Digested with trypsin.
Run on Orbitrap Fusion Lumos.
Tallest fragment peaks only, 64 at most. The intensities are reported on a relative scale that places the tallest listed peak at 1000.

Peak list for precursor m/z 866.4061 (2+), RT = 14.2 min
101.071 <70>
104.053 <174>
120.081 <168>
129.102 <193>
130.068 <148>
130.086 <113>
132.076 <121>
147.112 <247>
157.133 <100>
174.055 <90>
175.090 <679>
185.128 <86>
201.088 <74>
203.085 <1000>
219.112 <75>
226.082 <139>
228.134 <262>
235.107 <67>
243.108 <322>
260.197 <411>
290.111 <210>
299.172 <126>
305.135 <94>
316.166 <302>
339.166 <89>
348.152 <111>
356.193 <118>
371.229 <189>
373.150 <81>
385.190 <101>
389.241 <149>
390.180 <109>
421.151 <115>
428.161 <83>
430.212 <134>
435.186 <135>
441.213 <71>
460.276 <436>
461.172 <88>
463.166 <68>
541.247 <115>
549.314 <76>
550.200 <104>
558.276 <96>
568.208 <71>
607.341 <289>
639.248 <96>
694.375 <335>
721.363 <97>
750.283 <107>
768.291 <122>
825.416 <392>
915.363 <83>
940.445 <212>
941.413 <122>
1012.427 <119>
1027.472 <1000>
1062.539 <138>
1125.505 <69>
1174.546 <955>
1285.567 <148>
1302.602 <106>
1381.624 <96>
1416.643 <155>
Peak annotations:
y1	147.112
y2	260.197
y3	389.241
y4	460.276
y5	607.341
y6	694.375
y7	825.416
y8	940.445
y9	1027.472
y10	1174.546
y11	1302.602
y12	1416.643
b2	203.085
b3	316.166
b4	430.212
y1-H2O	129.102
y1-NH3	130.086
y3-H2O	371.229
y11-NH3	1285.567
b5-NH3	541.247
a2	175.090
AL-CO internal	157.133
AL internal	185.128
AE internal	201.088
FA internal	219.112
LN internal	228.134
FS internal	235.107
NQ internal	243.108
ALN internal	299.172
FAE internal	348.152
LNQ internal	356.193
NQF internal	390.180
SFAE internal	435.186
imm. Q	101.071
imm. M	104.053
imm. F	120.081
Best hit: MALNQFSDMSFAEIK
P(correct): 99%
Mass error: -1.8 ppm | Explained intensity: 77% | Backbone bonds with an ion: 13 of 14 | Neutral mass: 1730.798 Da | Stretches of unproven order: M1-A2